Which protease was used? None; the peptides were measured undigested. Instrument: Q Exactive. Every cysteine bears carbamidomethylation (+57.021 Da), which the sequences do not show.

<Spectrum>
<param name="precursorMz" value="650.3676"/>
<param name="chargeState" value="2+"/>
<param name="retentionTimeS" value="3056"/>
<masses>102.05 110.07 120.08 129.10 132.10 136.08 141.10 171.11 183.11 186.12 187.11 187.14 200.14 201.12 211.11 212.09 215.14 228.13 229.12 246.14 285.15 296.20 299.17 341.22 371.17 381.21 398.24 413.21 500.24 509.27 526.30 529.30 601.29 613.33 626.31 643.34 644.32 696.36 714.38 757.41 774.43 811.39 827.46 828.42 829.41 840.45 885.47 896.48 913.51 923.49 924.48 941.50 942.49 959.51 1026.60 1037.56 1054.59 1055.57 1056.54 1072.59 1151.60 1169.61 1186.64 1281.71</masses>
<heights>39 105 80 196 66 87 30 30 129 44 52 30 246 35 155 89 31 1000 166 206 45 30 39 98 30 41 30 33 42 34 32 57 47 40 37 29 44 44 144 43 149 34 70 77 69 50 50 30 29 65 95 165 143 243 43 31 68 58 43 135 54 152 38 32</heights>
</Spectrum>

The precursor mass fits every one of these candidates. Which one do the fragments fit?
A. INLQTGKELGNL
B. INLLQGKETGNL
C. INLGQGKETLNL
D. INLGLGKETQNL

Answer C: INLGQGKETLNL. Matched b and y ion counts: 8 for A, 8 for B, 13 for C and 9 for D.

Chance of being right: 99%
Marked peaks:
  102.05 imm(E)
  132.10 y1
  171.11 int LG
  186.12 int GK
  187.14 int TL-CO
  200.14 a2
  211.11 b2-NH3
  215.14 int TL
  228.13 b2
  229.12 y2-NH3
  246.14 y2
  285.15 int NLG
  299.17 int LGQ
  341.22 b3
  381.21 b4-NH3
  398.24 b4
  413.21 int NLGQ
  509.27 b5-NH3
  526.30 b5
  757.41 y7-NH3
  774.43 y7
  840.45 b8
  885.47 y8-NH3
  913.51 a9
  923.49 b9-H2O
  924.48 b9-NH3
  941.50 b9
  942.49 y9-NH3
  959.51 y9
  1026.60 a10
  1037.56 b10-NH3
  1054.59 b10
  1055.57 y10-NH3
  1072.59 y10
  1151.60 b11-NH3
  1169.61 y11-NH3
  1186.64 y11